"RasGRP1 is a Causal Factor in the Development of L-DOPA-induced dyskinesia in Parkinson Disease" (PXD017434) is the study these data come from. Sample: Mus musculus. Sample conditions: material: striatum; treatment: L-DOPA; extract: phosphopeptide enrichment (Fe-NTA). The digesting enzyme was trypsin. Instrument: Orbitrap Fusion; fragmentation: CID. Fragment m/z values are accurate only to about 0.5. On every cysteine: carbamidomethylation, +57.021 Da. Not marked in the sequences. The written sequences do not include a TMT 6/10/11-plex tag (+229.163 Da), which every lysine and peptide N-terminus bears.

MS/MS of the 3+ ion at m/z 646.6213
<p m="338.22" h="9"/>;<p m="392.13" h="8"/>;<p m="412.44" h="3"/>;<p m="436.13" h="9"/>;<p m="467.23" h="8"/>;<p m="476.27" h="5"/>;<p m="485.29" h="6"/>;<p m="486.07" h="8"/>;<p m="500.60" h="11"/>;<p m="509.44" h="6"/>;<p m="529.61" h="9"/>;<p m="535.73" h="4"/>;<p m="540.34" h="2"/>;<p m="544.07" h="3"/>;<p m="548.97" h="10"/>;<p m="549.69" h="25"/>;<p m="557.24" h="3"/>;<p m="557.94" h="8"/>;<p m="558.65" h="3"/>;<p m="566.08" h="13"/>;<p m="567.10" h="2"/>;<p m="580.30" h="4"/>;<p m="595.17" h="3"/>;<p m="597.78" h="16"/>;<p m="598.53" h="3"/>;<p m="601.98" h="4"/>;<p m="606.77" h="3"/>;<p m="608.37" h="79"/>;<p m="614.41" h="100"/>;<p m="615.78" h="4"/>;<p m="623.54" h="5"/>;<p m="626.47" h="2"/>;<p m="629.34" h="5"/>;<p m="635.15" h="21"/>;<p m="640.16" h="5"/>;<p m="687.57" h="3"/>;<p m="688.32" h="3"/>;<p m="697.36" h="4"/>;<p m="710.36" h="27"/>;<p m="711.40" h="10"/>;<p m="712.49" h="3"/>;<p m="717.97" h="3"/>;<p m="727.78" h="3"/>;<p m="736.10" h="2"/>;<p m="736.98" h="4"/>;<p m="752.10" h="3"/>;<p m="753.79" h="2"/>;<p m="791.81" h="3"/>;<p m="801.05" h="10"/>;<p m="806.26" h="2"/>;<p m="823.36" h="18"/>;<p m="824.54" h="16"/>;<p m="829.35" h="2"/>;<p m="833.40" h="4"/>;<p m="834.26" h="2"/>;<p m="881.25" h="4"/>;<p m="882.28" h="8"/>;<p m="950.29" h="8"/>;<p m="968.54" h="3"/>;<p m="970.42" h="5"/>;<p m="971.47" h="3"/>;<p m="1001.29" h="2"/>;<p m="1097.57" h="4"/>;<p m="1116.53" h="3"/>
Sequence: GSES(ph)PNSFLDQEYR
Confidence in the match: favoured
Alternatives: GS(ph)ESPNSFLDQEYR (outside chance)
Fragment assignments (top candidate): 338.22 is y2, 436.13 is b7-98^2+, 467.23 is y3, 486.07 is y7^2+, 509.44 is b8-98^2+, 529.61 is y8^2+, 566.08 is b9-98^2+, 595.17 is y4, 614.41 is precursor-98^3+, 635.15 is y10^2+, 710.36 is y5, 711.40 is y5 isotope, 801.05 is b12^2+, 823.36 is y6, 833.40 is b13-98^2+, 881.25 is b6, 968.54 is b7, 970.42 is y7, 971.47 is y7 isotope